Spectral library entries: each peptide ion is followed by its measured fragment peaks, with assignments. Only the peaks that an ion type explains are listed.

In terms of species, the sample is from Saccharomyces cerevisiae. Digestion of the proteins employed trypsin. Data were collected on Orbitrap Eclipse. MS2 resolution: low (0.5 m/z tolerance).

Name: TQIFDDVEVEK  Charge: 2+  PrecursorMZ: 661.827
230.12;25 [b2]
276.14;4 [y2]
343.15;17 [b3]
357.20;3 [y3-H2O]
375.24;8 [y3]
472.34;2 [b4-H2O]
490.17;4 [b4]
504.29;7 [y4]
652.82;15 [prec-H2O²⁺]
718.31;7 [y6]
719.33;3 [y6 isotope]
801.47;7 [b7-H2O]
819.47;3 [b7]
833.35;21 [y7]
834.41;10 [y7 isotope]
948.39;6 [b8]
980.49;85 [y8]
981.48;35 [y8 isotope]
1047.54;4 [b9]
1075.54;2 [y9-H2O]
1093.60;100 [y9]
1094.61;49 [y9 isotope]
1176.54;4 [b10]
1177.55;2 [b10 isotope]
Confidence in the match: high, 99%